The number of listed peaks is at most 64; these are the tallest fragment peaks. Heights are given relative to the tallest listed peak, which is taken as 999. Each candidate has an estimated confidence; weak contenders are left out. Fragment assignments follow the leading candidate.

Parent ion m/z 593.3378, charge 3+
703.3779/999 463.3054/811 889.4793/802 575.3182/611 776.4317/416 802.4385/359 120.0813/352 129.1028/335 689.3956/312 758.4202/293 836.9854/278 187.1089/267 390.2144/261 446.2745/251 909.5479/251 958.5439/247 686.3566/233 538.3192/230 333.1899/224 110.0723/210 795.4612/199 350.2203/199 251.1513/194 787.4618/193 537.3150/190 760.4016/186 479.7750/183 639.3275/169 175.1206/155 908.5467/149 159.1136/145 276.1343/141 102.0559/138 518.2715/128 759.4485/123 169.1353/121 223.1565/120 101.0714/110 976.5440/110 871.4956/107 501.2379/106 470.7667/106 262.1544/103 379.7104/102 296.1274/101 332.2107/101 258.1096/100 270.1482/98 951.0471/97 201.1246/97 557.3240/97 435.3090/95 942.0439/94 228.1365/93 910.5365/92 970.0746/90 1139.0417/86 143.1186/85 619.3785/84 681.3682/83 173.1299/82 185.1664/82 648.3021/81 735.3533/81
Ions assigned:
  101.0714 imm Q
  102.0559 imm E
  110.0723 imm H
  159.1136 internal SV-CO
  173.1299 internal SI-CO
  175.1206 y1
  187.1089 internal SV
  201.1246 internal SI
  223.1565 a2
  228.1365 internal VQ
  251.1513 b2
  258.1096 internal QE
  262.1544 y2
  332.2107 b3-H2O
  333.1899 y3
  350.2203 b3
  435.3090 a4
  446.2745 y4
  463.3054 b4
  479.7750 b9-H2O²⁺
  538.3192 b10²⁺
  575.3182 y5
  686.3566 y6-NH3
  689.3956 b6
  703.3779 y6
  758.4202 b7-H2O
  776.4317 b7
  802.4385 y7
  889.4793 y8
  958.5439 b9-H2O
  976.5440 b9
Proposed sequence: HIVIPESISVQELASR (prob. 0.99)
PTMs: none | Theoretical neutral mass: 1776.9734 Da | Share of listed intensity explained: 64% | Neutral mass: 1776.992 Da

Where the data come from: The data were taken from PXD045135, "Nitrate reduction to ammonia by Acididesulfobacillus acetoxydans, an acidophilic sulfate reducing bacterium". The sample under study is from Acididesulfobacillus acetoxydans. Recorded for this sample: strain: DSM 29876; material: cells; medium: anoxic basal medium with glycerol and yeast extract; time: mid-exponential phase; treatment: sulfate as electron acceptor (20 mM sulfate). The proteins underwent trypsin digestion. Instrument: Orbitrap Exploris 480 (fragmentation by HCD).